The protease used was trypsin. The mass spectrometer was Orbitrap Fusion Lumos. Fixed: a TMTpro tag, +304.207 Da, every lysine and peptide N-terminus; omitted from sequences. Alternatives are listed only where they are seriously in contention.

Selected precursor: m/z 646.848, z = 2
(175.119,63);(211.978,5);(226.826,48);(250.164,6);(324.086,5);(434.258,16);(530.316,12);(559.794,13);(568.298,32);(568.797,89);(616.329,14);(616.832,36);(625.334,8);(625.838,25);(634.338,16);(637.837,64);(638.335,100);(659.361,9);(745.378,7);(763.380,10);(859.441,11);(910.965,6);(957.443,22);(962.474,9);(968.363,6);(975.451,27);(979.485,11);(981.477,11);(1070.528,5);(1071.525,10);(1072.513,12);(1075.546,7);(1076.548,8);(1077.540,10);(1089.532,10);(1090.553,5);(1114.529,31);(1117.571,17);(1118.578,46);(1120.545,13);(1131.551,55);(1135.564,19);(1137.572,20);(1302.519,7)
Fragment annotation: 175.119 [y1], 530.316 [y4], 659.361 [y5], 859.441 [y7], 434.258 [b1], 634.338 [b3], 763.380 [b4], 962.474 [b6], 1118.578 [b7], 559.794 [b7^2], 616.329 [b3-H2O], 745.378 [b4-H2O], 637.837 [parent-H2O^2], 638.335 [parent-NH3^2]
Match: EAEEQARR (95%)
Modified residues: only the fixed ones | Elemental formula: C46[13C]7H90N16[15N]2O19 | Calculated monoisotopic mass: 1291.6805 Da | Bonds covered: 5 of 7 | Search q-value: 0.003